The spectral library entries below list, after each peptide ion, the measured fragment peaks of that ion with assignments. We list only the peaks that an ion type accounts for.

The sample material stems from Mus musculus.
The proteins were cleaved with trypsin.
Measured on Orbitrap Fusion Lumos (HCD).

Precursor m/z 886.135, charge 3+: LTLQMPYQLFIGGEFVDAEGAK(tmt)
120.081 : 49.0 Imm-F
187.071 : 7.1 int. GE
187.144 : 5.8 a2
197.128 : 4.9 b2-H2O
215.139 : 8.7 b2
230.170 : 24.7 intact tag
233.128 : 8.8 int. PY-CO
233.165 : 6.1 int. LF-CO
242.150 : 14.1 int. LQ
244.093 : 11.5 int. GGE
261.124 : 10.0 int. PY
261.160 : 4.5 int. LF
277.118 : 5.1 int. EF
310.213 : 9.9 b3-H2O
343.198 : 8.9 int. TLQ
362.171 : 6.1 int. FVD
376.276 : 49.4 y1
389.182 : 41.9 int. PYQ
389.219 : 5.1 int. QLF
391.161 : 8.0 int. GGEF
447.313 : 21.4 y2
456.282 : 9.8 b4
474.240 : 45.4 int. TLQM
502.266 : 18.0 int. PYQL
504.335 : 100.0 y3
520.223 : 5.7 int. QMPY
559.328 : 7.6 a5
569.313 : 4.1 b5-H2O
587.324 : 59.8 b5
615.366 : 9.2 y4-H2O
633.377 : 44.2 y4
649.334 : 14.8 int. PYQLF
704.414 : 46.0 y5
762.419 : 6.1 int. PYQLFI
801.431 : 4.7 y6-H2O
819.441 : 63.0 y6
847.438 : 4.1 b7
918.509 : 19.7 y7
957.485 : 4.0 b8-H2O
975.496 : 12.5 b8
1065.576 : 11.3 y8
1071.563 : 3.8 b9-NH3
1088.580 : 9.4 b9
1235.649 : 5.3 b10
1251.642 : 4.6 y10
1308.662 : 12.0 y11
Confidence: 0.99

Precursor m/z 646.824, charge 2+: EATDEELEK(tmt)
173.092 : 18.9 a2
183.076 : 14.5 b2-H2O
189.087 : 5.0 int. TD-CO
199.071 : 6.2 int. TD-H2O
201.087 : 14.1 b2
215.139 : 2.2 int. EL-CO
217.082 : 25.0 int. TD
225.123 : 1.8 int. EL-H2O
227.066 : 1.9 int. DE-H2O
230.170 : 22.9 intact tag
231.098 : 1.8 int. EE-CO
241.082 : 6.2 int. EE-H2O
243.134 : 2.6 int. EL
245.077 : 19.5 int. DE
259.093 : 9.7 int. EE
270.109 : 3.5 int. ATD-H2O
284.124 : 11.3 b3-H2O
288.119 : 1.9 int. ATD
302.135 : 2.3 b3
328.114 : 6.4 int. TDE-H2O
346.125 : 11.7 int. TDE
356.109 : 6.4 int. DEE-H2O
374.120 : 10.9 int. DEE
376.276 : 68.8 y1
399.151 : 11.2 b4-H2O
417.162 : 3.5 b4
475.167 : 5.3 int. TDEE
487.308 : 14.5 y2-H2O
505.319 : 100.0 y2
528.194 : 4.7 b5-H2O
546.205 : 2.9 b5
600.391 : 2.7 y3-H2O
618.403 : 90.6 y3
657.238 : 2.3 b6-H2O
729.435 : 16.8 y4-H2O
747.445 : 59.5 y4
858.477 : 12.5 y5-H2O
876.487 : 30.2 y5
973.504 : 2.9 y6-H2O
991.514 : 28.9 y6
1074.550 : 1.8 y7-H2O
1092.561 : 10.6 y7
Confidence: 0.99

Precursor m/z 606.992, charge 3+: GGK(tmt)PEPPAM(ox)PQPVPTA
171.113 : 35.8 int. PT-CO
181.097 : 8.0 int. PT-H2O
191.103 : 31.4 y2
198.124 : 10.5 int. PQ-CO
199.108 : 54.3 int. PT
226.119 : 63.7 int. PQ
227.103 : 13.0 int. PE
230.170 : 30.4 intact tag
266.150 : 10.5 int. PPA
270.145 : 13.1 y3-H2O
288.156 : 100.0 y3
316.133 : 9.1 int. PAM(ox)
323.172 : 8.3 int. PQP
324.155 : 9.5 int. PEP
349.706 : 13.9 b5 2+
398.232 : 5.2 b6 2+
413.186 : 24.8 int. PPAM(ox)
422.240 : 12.9 int. PQPV
444.313 : 15.4 a3
472.308 : 69.7 b3
482.277 : 16.7 b8 2+
546.790 : 6.4 b9-H2O 2+
555.795 : 86.2 b9 2+
569.361 : 9.7 b4
604.321 : 5.8 b10 2+
638.297 : 22.7 int. PPAM(ox)PQ
639.281 : 10.5 int. PEPPAM(ox)
668.350 : 16.5 b11 2+
670.409 : 20.3 a5
698.404 : 80.0 b5
795.456 : 10.9 b6
806.423 : 5.9 b14-NH3 2+
935.550 : 8.7 a8
963.546 : 26.4 b8
1046.583 : 46.2 b9-CH4SO
1110.581 : 40.9 b9
1271.693 : 5.4 b11-CH4SO
Confidence: 0.99

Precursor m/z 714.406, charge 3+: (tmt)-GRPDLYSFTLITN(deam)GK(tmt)
120.081 : 13.4 Imm-F
136.076 : 7.7 Imm-Y
230.170 : 27.3 intact tag
328.190 : 39.3 b4 2+
376.276 : 18.7 y1
433.297 : 100.0 y2
466.263 : 6.1 b6 2+
509.780 : 10.6 b7 2+
510.281 : 12.8 b7 2+ isotope
548.324 : 50.4 y3
574.309 : 5.9 b8-H2O 2+
574.811 : 6.9 b8-H2O 2+ isotope
583.315 : 13.3 b8 2+
624.833 : 29.8 b9-H2O 2+
633.838 : 32.8 b9 2+
638.346 : 10.4 b4-NH3
649.372 : 78.8 y4
655.372 : 14.3 b4
681.374 : 6.5 b10-H2O 2+
690.380 : 14.4 b10 2+
751.430 : 9.9 b5-NH3
762.456 : 25.1 y5
875.540 : 7.4 y6
1001.533 : 6.8 b7-NH3
1018.549 : 6.8 b7
1019.555 : 7.5 b7 isotope
1137.623 : 7.8 a8
1138.627 : 10.0 a8 isotope
1165.619 : 6.2 b8
1166.621 : 9.0 b8 isotope
1238.672 : 8.9 a9
1248.654 : 9.6 b9-H2O
1249.655 : 11.5 b9-H2O isotope
1266.667 : 15.8 b9
1267.669 : 20.7 b9 isotope
1351.755 : 12.8 a10
1379.748 : 7.7 b10
1380.751 : 12.5 b10 isotope
Confidence: 0.99